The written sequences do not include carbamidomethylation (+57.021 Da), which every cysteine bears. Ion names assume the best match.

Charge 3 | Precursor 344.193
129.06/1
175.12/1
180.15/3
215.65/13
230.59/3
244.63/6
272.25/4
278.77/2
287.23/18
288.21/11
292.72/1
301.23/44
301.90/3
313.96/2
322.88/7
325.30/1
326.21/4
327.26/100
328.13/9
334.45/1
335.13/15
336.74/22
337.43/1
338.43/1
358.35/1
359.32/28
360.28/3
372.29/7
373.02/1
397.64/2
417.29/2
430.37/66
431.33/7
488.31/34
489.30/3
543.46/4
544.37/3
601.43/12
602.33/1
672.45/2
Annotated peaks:
  180.15 y3²⁺
  244.63 y4²⁺
  272.25 b5²⁺
  336.74 b6²⁺
  359.32 y3
  360.28 y3 iso1
  372.29 b7²⁺
  488.31 y4
  489.30 y4 iso1
  543.46 b5
  672.45 b6
Candidate peptides:
1) KNATQEALR: 0.95
Explained intensity: 26% | Cleavages seen: 3 of 8 | Protein match: Carbohydrate sulfotransferase 11 (Chst11, Q9JME2) | Residues: 222-230 | Species: Mus musculus | Neutral mass: 1029.557 Da | Residues the ladder does not order: K1-Q5, L8-R9

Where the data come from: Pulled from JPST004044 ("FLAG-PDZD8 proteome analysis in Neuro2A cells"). The sample derives from Mus musculus. The study identifies proteins that associate with PDZD8 in mouse neuroblastoma Neuro2A cells. FLAG-PDZD8 complexes were immunopurified from cells stably expressing FLAG-PDZD8 or a control vector, and peptides found in the control were subtracted to define PDZD8 interactors. The sample: strain: Neuro2A; material: cells; extract: FLAG immunoprecipitate. The digestion used trypsin. These spectra were measured on LTQ Orbitrap. Fragment m/z values are accurate only to about 0.5.